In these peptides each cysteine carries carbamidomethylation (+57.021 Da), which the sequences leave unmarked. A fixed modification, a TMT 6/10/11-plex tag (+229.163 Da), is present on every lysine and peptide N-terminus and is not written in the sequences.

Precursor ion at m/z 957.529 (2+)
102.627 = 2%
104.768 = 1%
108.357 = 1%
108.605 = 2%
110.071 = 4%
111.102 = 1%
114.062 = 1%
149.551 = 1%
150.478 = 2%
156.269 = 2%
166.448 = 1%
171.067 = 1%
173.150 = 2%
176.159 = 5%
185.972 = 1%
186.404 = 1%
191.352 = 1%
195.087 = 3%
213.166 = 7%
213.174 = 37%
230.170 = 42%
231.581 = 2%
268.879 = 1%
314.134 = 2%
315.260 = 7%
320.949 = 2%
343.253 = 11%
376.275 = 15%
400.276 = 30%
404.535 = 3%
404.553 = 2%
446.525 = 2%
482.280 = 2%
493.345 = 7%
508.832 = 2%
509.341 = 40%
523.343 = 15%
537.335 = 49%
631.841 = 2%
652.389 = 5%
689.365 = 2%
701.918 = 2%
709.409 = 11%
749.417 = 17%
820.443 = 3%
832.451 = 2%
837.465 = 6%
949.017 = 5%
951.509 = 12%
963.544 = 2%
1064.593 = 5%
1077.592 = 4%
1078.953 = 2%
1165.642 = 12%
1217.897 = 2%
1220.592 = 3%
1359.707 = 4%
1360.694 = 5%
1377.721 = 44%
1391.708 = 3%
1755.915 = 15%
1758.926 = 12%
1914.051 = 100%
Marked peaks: 376.275 y1+, 523.343 y2+, 652.389 y3+, 709.409 y4+, 837.465 y5+, 951.509 y6+, 1064.593 y7+, 1165.642 y8+, 1377.721 y10+, 689.365 y10++, 343.253 b1+, 400.276 b2+, 537.335 b3+, 749.417 b5+, 963.544 b7+, 482.280 b7++, 1077.592 b8+, 631.841 b10++, 1391.708 b11+, 820.443 y5-NH3+, 1359.707 y10-H2O+, 1360.694 y10-NH3+, 832.451 b6-H2O+, 315.260 a1+, 509.341 a3+, 949.017 parent-NH3++, 1914.051 parent+, 195.087 int GH, 314.134 int PDT, 110.071 immonium H, 230.170 cleaved tag
Top candidate: LGHPDTLNQGEFK
Estimated probability: 0.99
Mods: only the fixed ones; Molecular formula: C80[13C]8H138N20[15N]2O25; Theoretical neutral mass: 1913.0413 Da; Matched intensity: 78%; Residues whose order the peaks leave open: P4-D5

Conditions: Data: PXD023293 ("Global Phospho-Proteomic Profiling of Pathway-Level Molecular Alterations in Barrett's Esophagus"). Biological source: Homo sapiens. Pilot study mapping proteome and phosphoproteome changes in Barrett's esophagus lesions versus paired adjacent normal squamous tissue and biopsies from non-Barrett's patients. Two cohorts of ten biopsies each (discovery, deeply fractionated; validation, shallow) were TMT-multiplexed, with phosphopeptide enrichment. Recorded for this sample: material: esophageal biopsy; multiplexed: Barrett's esophagus, paired adjacent normal and non-Barrett's control biopsies. The proteins underwent trypsin digestion. Analysis was carried out on Q Exactive HF-X. Fragment m/z values are singly charged equivalents where a charge could be assigned, and as recorded otherwise.